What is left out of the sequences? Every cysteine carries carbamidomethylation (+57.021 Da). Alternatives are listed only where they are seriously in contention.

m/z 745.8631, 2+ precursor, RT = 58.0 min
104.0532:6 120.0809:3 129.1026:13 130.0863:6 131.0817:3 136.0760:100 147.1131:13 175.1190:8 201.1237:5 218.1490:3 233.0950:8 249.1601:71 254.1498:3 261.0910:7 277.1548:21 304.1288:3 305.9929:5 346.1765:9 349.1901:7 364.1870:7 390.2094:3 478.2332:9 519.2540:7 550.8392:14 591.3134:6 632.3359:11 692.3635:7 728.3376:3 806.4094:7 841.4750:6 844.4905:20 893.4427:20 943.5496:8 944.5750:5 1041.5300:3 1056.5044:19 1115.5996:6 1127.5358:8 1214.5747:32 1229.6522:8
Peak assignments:
immonium M 104.05
y1-H2O 129.10
y1-NH3 130.09
immonium Y 136.08
y1 147.11
y2-NH3 201.12
y2 218.15
int EM-CO 233.10
a2 249.16
int EM 261.09
b2 277.15
b3-H2O 346.18
y3 349.19
b3 364.19
y4 478.23
y5 591.31
y6 692.36
y7 806.41
y8 893.44
y9 1056.50
y10 1127.54
y11 1214.57
Sequence: YLSAYSNTLEMAK [99%]
Mods: none
Elemental formula: C66H103N15O22S
Bonds covered: 11 of 12
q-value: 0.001
From protein: Anaerobic nitric oxide reductase flavorubredoxin (FlRd) (FlavoRb) (norV, Q18B19)
Species: Clostridioides difficile
Termini: one end was not made by the enzyme

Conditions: The sample comes from Clostridioides difficile 630. The study characterises CotL, a spore coat protein of Clostridioides difficile needed for assembly of the spore coat and exosporium. Shotgun proteomics of purified spores was used to identify spore proteins. Only one run, from strain 630 spores, is deposited here. Conditions of this sample: strain: 630; material: spores; extract: total spore proteins, urea 8 M. Protein cleavage by trypsin. Instrument = Q Exactive HF; fragmentation = HCD.